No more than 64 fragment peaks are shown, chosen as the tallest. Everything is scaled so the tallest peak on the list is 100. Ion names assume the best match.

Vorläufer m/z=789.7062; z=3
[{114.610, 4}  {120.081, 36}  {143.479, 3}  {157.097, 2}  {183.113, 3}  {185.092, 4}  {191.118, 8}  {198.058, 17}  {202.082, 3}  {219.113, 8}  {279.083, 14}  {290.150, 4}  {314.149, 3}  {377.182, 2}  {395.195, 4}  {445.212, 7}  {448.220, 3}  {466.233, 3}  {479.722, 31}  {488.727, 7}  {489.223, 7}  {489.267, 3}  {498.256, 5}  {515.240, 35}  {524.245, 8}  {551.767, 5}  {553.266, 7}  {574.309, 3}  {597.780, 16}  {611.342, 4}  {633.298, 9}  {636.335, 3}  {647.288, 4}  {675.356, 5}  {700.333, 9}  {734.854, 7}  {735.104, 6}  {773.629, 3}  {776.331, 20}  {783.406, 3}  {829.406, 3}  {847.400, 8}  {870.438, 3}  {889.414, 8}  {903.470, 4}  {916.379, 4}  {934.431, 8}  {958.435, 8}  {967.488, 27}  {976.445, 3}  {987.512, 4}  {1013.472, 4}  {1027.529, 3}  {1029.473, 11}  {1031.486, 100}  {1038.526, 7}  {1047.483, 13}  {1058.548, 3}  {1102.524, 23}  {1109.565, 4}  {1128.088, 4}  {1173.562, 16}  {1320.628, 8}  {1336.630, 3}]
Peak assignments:
y(3) +M[+15.9949]TK 395.195
y(4) +A 466.233
y(5) +S 553.266
y(6) +F 700.333
y(7) +F 847.400
y(8) +S 934.431
y(9) +P 1031.486
y(10) +A 1102.524
y(10)^2 551.767
y(11) +A 1173.562
y(12) +F 1320.628
b(2) +M[+15.9949]M 279.083
b(4) +PL 489.223
b(6) +SA 647.288
b(7) +E 776.331
b(8) +I 889.414
b(9) +S 976.445
b(10) +A 1047.483
b(13) +FAA 1336.630
y(3)-H2O 377.182
y(4)-H2O 448.220
y(5)-CH4SO 489.267
y(6)-CH4SO 636.335
y(7)-CH4SO 783.406
y(8)-CH4SO 870.438
y(9)-CH4SO 967.488
y(9)-H2O 1013.472
y(10)-CH4SO 1038.526
y(11)-CH4SO 1109.565
b(9)-H2O 958.435
b(10)-H2O 1029.473
int(PS-CO) 157.097
int(PS) 185.092
int(AF-CO) 191.118
int(AF) 219.113
int(AFA) 290.150
int(PLSAE) 498.256
int(PLSAEI) 611.342
Imm-F 120.081
Top candidate: M[+15.9949]MPLSAEISAFAAPSFFSAM[+15.9949]TK - highly likely or MM[+15.9949]PLSAEISAFAAPSFFSAM[+15.9949]TK - less likely
PTMs: oxidation on M1 and oxidation on M20
Error: -1.2 ppm
Share of listed intensity explained: 68%
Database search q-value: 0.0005
Protein: Condensin complex subunit 1 (dpy-28, Q9U2M1)

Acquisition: Sample: Caenorhabditis elegans. Experimental condition: treatment: BS3 cross-linking; dose: 0.5 mM BS3; extract: in-gel trypsin digest of cross-linked bands. Digest: trypsin. Instrument: Orbitrap Ascend.